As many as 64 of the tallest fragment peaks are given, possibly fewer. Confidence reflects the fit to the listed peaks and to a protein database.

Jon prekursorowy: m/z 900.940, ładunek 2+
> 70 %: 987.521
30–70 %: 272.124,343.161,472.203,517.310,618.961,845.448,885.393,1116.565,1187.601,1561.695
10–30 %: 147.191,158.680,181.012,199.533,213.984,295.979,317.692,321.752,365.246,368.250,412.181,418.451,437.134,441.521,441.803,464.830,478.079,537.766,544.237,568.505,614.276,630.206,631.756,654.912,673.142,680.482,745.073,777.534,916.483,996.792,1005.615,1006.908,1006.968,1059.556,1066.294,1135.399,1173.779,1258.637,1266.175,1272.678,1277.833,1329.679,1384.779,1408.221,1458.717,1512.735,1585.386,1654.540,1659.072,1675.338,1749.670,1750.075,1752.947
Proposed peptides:
* AEAAEAAAEAAQAEAASLR (prob. 99%)
Monoisotopic mass: 1799.8650 Da
Intensity explained: 31%
Bonds covered: 10 of 18
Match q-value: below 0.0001
Source protein: Uncharacterized protein (CHLRE_12g522800v5, A0A2K3D465)
Residues: 186-204
Species: Chlamydomonas reinhardtii
Precursor neutral mass: 1799.865 Da
Order not shown by the fragments: A1-A3, Q12-E14, A15-R19
Fragment annotation:
987.521  y_10
1187.601  y_12
272.124  b_3
343.161  b_4
1116.565  y_11
472.203  b_5
517.310  y_5
885.393  b_10
845.448  y_8
614.276  b_7
1329.679  y_14
1258.637  y_13
1458.717  y_15
916.483  y_9
1512.735  y_16-NH3

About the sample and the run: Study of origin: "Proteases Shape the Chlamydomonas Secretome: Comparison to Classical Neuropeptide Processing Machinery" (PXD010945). This sample is of Chlamydomonas reinhardtii origin. Recorded for this sample: material: soluble secretome of mating gametes; extract: SDS-PAGE gel slice, tryptic digest. enzyme=trypsin. The instrument was Orbitrap Fusion.